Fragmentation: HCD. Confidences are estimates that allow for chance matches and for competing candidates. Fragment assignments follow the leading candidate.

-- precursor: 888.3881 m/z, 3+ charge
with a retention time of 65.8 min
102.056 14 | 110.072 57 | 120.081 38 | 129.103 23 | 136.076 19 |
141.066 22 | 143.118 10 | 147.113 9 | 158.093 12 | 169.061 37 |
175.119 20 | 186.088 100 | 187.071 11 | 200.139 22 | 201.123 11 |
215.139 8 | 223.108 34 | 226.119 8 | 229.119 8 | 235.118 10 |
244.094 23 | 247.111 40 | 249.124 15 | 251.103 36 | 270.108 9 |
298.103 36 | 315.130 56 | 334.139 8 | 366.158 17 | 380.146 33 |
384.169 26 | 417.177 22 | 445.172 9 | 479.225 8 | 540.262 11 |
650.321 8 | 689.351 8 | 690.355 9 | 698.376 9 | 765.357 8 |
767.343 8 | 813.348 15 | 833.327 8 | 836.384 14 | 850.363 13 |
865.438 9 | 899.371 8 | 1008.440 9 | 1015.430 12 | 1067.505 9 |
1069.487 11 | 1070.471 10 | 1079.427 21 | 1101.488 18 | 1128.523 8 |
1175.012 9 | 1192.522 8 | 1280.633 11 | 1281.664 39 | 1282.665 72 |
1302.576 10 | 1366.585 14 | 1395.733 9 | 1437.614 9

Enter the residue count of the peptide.
25 residues long.

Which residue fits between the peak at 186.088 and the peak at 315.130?
The residue matching the gap of 129.042 is glutamate (E), residue mass 129.043.

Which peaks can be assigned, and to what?
247.111 = y2+ | 384.169 = y3+ | 540.262 = y5+ | 850.363 = y7+ | 1079.427 = y10+ | 1192.522 = y11+ | 1366.585 = y13+ | 1437.614 = y14+ | 1008.440 = y19++ | 1101.488 = y21++ | 1175.012 = y22++ | 186.088 = b2+ | 315.130 = b3+ | 366.158 = y3-H2O+ | 1015.430 = y10-CH4SO+ | 1302.576 = y13-CH4SO+ | 1069.487 = y21-CH4SO++ | 169.061 = b2-NH3+ | 298.103 = b3-NH3+ | 445.172 = b4-NH3+ | 158.093 = a2+ | 187.071 = int. GE | 201.123 = int. SL | 229.119 = int. EV | 235.118 = int. HP | 244.094 = int. NE | 334.139 = int. EFG | 102.056 = imm. E | 110.072 = imm. H | 120.081 = imm. F | 136.076 = imm. Y

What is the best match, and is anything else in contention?
#1 ANEFGEVDLNHASSLGGDYM[+15.9949]GVHPM | almost certain

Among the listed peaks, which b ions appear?
b2 and b3.